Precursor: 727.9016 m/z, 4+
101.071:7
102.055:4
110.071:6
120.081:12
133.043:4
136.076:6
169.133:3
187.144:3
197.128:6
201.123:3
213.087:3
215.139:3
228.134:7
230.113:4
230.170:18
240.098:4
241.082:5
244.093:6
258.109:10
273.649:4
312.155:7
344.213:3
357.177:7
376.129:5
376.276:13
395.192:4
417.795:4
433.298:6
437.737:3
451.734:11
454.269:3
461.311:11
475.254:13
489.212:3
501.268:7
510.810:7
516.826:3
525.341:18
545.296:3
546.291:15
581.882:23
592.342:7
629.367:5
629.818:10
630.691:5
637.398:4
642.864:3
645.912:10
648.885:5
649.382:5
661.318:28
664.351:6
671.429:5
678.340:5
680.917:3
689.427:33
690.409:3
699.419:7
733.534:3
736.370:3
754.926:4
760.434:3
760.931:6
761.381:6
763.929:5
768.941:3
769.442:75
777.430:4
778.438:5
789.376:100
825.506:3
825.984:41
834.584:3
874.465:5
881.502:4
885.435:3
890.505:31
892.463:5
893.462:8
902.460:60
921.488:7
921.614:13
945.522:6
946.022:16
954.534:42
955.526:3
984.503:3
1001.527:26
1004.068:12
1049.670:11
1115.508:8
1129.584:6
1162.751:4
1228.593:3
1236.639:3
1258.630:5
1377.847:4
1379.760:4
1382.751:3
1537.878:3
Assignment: (tmt)-NMADQIVQEIC(cam)SQIQSTK(tmt)K(tmt)
Match probability: 99%
Modified residues: a TMT 6/10/11-plex tag on the N-terminus, carbamidomethylation on C11, a TMT 6/10/11-plex tag on K18 and a TMT 6/10/11-plex tag on K19
Chemical formula: C115[13C]12H217N30[15N]3O39S2
Mass error: +0.2 ppm
Share of listed intensity explained: 76%
Taxon: Felis catus
Fragment ions: 376.28 is y1+ | 733.53 is y2+ | 834.58 is y3+ | 417.80 is y3++ | 921.61 is y4+ | 461.31 is y4++ | 1049.67 is y5+ | 525.34 is y5++ | 1162.75 is y6+ | 581.88 is y6++ | 645.91 is y7++ | 1377.85 is y8+ | 689.43 is y8++ | 1537.88 is y9+ | 769.44 is y9++ | 825.98 is y10++ | 890.51 is y11++ | 954.53 is y12++ | 1004.07 is y13++ | 344.21 is b1+ | 475.25 is b2+ | 546.29 is b3+ | 661.32 is b4+ | 789.38 is b5+ | 902.46 is b6+ | 1001.53 is b7+ | 1129.58 is b8+ | 1258.63 is b9+ | 516.83 is y5-NH3++ | 637.40 is y7-NH3++ | 680.92 is y8-NH3++ | 760.43 is y9-H2O++ | 760.93 is y9-NH3++ | 881.50 is y11-H2O++ | 945.52 is y12-H2O++ | 946.02 is y12-NH3++ | 885.44 is b6-NH3+ | 984.50 is b7-NH3+ | 761.38 is a5+ | 874.47 is a6+ | 228.13 is int. VQ | 230.11 is int. QE-CO | 240.10 is int. QE-H2O | 244.09 is int. DQ | 258.11 is int. QE | 357.18 is int. DQI | 376.13 is int. C(cam)SQ | 489.21 is int. IC(cam)SQ | 101.07 is immonium Q | 102.06 is immonium E | 133.04 is immonium C(cam) | 230.17 is intact tag

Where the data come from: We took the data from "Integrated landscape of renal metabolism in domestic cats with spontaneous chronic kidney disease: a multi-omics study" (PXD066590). Sample source (organism): Felis catus. The sample: material: kidney medulla. Proteins were cut into peptides with trypsin. Spectra from Orbitrap Fusion Lumos.